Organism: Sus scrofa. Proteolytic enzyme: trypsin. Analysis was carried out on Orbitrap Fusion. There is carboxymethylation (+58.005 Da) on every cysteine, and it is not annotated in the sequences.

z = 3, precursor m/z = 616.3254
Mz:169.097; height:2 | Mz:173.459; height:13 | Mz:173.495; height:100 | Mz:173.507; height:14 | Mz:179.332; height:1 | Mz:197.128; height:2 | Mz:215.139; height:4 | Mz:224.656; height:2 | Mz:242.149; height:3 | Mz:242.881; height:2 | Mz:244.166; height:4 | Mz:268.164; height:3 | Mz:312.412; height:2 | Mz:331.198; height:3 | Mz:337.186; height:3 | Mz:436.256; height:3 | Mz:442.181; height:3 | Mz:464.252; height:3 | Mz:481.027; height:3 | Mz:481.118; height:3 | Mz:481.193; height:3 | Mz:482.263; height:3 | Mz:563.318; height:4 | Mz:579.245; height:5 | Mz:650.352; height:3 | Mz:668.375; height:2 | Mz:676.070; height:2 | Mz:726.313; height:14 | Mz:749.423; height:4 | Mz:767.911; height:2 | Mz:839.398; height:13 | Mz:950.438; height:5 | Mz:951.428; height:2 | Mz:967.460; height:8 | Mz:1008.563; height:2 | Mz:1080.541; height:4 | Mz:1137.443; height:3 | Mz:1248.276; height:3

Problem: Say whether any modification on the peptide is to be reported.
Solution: No, nothing to report.

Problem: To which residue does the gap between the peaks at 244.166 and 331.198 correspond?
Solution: The match is serine (S): gap 87.032, residue mass 87.032.

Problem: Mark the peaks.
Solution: 244.166 is y2 +PK, 331.198 is y3 +S, 579.245 is y5 +CS, 726.313 is y6 +F, 839.398 is y7 +L, 967.460 is y8 +Q, 1080.541 is y9 +L, 482.263 is b5, 950.438 is y8-NH3, 464.252 is b5-H2O, 563.318 is b6-H2O, 650.352 is b7-H2O, 749.423 is b8-H2O, 215.139 is a2, 268.164 is internal-PAV

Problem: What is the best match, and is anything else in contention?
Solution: ELAPAVSVLQLFCSSPK (0.99)

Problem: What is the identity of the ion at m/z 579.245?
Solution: m/z 579.245 represents y5, namely the last 5 residues (CSSPK), charge 1+.

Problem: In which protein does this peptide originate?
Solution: Coatomer subunit gamma (A0A8D0RMQ5), residues 340 to 356 (shared; other genes: 40).